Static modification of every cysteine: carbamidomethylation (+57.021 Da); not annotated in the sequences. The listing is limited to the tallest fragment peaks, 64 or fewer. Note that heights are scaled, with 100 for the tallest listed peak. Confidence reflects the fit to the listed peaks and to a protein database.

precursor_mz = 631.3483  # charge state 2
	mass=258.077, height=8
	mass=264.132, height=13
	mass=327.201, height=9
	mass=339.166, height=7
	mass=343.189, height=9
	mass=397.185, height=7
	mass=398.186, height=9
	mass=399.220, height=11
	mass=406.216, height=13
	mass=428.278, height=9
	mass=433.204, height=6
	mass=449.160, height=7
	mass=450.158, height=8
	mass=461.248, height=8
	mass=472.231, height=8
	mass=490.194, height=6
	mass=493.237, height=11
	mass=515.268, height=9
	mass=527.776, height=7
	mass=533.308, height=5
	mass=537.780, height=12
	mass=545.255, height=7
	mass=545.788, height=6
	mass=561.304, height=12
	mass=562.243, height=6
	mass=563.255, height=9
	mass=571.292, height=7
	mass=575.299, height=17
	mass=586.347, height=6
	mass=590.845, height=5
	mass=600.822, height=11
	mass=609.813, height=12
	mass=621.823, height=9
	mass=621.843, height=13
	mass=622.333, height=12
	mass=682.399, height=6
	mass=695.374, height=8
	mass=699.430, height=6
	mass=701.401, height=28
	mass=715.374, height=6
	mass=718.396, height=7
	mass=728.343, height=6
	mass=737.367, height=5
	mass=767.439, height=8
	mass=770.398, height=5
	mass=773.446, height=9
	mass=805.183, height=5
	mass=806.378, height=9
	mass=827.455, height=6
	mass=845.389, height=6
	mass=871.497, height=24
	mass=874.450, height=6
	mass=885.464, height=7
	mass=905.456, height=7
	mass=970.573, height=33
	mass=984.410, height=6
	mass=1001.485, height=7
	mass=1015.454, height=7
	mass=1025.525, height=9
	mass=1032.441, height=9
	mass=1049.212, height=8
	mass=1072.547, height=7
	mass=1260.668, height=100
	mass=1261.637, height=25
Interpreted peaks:
mz,ion
701.40,y6+
871.50,y8+ +VA
970.57,y9+ +V
561.30,b5+
264.13,a2+
533.31,a5+
622.33,precursor-H2O++
Matches: {"YQVVAGVIEQR": "90%"}
PTMs: none; Calculated monoisotopic mass: 1260.6826 Da; Matched intensity: 18%; Bonds covered: 3 of 10; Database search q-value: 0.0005

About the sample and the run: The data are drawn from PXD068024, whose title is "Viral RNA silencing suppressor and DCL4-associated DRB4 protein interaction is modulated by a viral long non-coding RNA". The biological source of the sample is Nicotiana benthamiana. The proteins underwent trypsin digestion.